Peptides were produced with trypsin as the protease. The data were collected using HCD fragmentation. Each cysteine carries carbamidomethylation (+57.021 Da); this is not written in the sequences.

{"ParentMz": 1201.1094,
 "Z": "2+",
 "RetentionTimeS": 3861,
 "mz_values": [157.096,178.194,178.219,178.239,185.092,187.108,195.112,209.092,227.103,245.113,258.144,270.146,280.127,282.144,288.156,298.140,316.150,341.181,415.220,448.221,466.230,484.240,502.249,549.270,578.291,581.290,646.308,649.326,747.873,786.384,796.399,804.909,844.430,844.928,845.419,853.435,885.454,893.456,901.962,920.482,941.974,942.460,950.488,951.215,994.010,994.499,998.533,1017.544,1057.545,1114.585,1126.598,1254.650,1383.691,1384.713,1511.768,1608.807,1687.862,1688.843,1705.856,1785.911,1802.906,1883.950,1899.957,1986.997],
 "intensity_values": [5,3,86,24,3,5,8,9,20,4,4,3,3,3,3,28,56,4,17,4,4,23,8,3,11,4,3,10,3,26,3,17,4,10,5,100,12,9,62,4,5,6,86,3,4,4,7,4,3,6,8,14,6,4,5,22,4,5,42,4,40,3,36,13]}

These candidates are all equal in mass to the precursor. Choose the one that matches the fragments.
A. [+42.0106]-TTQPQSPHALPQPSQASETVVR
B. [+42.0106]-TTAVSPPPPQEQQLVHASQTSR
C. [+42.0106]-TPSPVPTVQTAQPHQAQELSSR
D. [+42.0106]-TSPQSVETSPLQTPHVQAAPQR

Option B.

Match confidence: 99%
Peak identities: 157.096 = internal SP-CO, 185.092 = internal SP, 187.108 = internal VS, 195.112 = internal PP, 227.103 = b2-H2O, 245.113 = b2, 258.144 = internal AVS, 282.144 = internal SPP, 288.156 = a3, 298.140 = b3-H2O, 316.150 = b3, 415.220 = b4, 484.240 = b5-H2O, 502.249 = b5, 549.270 = internal PPPQE, 578.291 = y5, 581.290 = b6-H2O, 649.326 = y6, 747.873 = y13-NH3²⁺, 786.384 = y7, 796.399 = y14-NH3²⁺, 804.909 = y14²⁺, 844.430 = y15-H2O²⁺, 844.928 = y15-NH3²⁺, 853.435 = y15²⁺, 885.454 = y8, 893.456 = y16-NH3²⁺, 901.962 = y16²⁺, 941.974 = y17-NH3²⁺, 950.488 = y17²⁺, 994.010 = y18²⁺, 998.533 = y9, 1126.598 = y10, 1254.650 = y11, 1383.691 = y12, 1511.768 = y13, 1608.807 = y14, 1687.862 = y15-H2O, 1688.843 = y15-NH3, 1705.856 = y15, 1802.906 = y16, 1899.957 = y17, 1986.997 = y18